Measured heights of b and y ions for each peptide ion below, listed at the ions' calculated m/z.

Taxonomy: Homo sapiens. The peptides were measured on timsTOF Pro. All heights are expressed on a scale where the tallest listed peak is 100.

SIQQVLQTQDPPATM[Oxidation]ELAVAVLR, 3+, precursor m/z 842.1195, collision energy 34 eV
288.203 22 y2
329.182 10 b3
387.271 28 y3
457.241 25 b4
458.309 23 y4
509.292 24 y9^2
556.309 70 b5
557.377 27 y5
559.816 27 y10^2
595.334 25 y11^2
628.414 43 y6
643.860 43 y12^2
669.393 18 b6
692.387 100 y13^2
741.498 20 y7
749.900 22 y14^2
797.452 26 b7
813.930 13 y15^2
864.453 34 y16^2
870.541 12 y8
898.499 14 b8
928.483 25 y17^2
985.025 22 y18^2
1017.576 17 y9
1026.558 18 b9
1098.588 16 y20^2
1118.624 12 y10
1141.585 9 b10
1189.661 14 y11
1238.638 17 b11
1286.714 12 y12
1383.766 16 y13

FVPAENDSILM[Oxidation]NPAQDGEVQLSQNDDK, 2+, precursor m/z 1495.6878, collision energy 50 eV
491.210 77 y4
773.346 72 b7
819.384 100 y7
860.378 92 b8
973.463 57 b9
1233.582 55 b11
1347.625 15 b12

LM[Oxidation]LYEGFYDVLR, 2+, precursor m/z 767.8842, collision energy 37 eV
261.127 30 b2
288.203 39 y2
374.211 52 b3
387.271 63 y3
502.298 33 y4
537.274 17 b4
665.362 100 y5
666.317 13 b5
723.338 35 b6
812.430 7 y6
869.452 89 y7
998.494 51 y8
1161.557 38 y9
1274.642 34 y10

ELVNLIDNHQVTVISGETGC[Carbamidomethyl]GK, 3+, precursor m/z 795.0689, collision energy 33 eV
243.134 70 b2
342.202 81 b3
454.711 50 y9^2
456.245 43 b4
522.234 55 y5
569.329 58 b5
588.804 37 b10^2
638.338 62 b11^2
651.277 53 y6
682.413 19 b6
688.862 35 b12^2
708.298 38 y7
794.938 50 b14^2
795.330 71 y8
797.440 34 b7
907.939 86 y17^2
908.414 100 y9
911.483 34 b8
1007.483 58 y10
1021.502 45 y19^2
1071.036 90 y20^2
1108.530 30 y11
1127.578 43 y21^2

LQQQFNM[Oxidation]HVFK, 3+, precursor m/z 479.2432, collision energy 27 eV
242.150 83 b2
294.181 50 y2
393.250 41 y3
469.731 73 y7^2
498.267 36 b4
530.309 50 y4
533.761 100 y8^2
597.790 75 y9^2
645.308 79 b10^2
677.344 84 y5
791.387 57 y6
938.455 50 y7

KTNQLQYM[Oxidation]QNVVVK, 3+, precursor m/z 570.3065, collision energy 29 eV
230.150 27 b2
246.181 9 y2
344.193 73 b3
345.250 76 y3
357.201 32 b6^2
438.732 56 b7^2
444.318 25 y4
472.251 99 b4
498.763 53 y8^2
558.361 55 y5
562.792 91 y9^2
585.336 71 b5
633.301 44 b10^2
686.420 42 y6
713.394 100 b6
833.455 61 y7
876.457 23 b7
996.518 65 y8
1124.577 18 y9

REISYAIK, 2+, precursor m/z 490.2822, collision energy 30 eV
260.197 7 y2
286.151 18 b2
331.234 17 y3
399.235 14 b3
486.267 13 b4
494.297 3 y4
581.329 10 y5
649.330 64 b5
694.413 11 y6
720.367 100 b6
833.452 20 b7

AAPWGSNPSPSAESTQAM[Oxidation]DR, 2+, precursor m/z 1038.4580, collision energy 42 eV
290.146 100 y2
426.214 88 b4
437.181 34 y3
483.235 86 b5
508.218 30 y4
570.267 99 b6
636.277 14 y5
684.310 61 b7
737.325 35 y6
781.363 77 b8
824.357 86 y7
868.395 61 b9
953.399 95 y8
1052.480 31 b11
1208.521 69 y11
1252.559 41 b13
1339.591 30 b14
1392.606 30 y13
1506.649 45 y14
1650.702 15 y16

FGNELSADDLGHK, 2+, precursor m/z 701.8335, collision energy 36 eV
284.172 37 y2
319.140 21 b3
341.193 16 y3
448.183 29 b4
454.277 21 y4
561.267 22 b5
569.304 16 y5
648.299 10 b6
684.331 29 y6
755.368 22 y7
842.400 100 y8
955.484 39 y9
1084.527 34 y10
1119.495 7 b11
1255.591 4 y12
1256.554 15 b12

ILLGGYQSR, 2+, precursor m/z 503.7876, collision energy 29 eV
227.175 10 b2
262.151 8 y2
390.210 6 y3
397.281 5 b4
553.273 3 y4
610.294 18 y5
667.316 100 y6
745.424 5 b7
780.400 93 y7
893.484 25 y8

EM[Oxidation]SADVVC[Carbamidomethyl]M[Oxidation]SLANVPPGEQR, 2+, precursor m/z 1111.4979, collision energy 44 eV
303.178 41 y2
489.242 9 y4
550.181 33 b5
586.294 66 y5
649.250 36 b6
683.347 100 y6
748.318 8 b7
896.458 17 y8
967.496 11 y9
1539.649 50 b14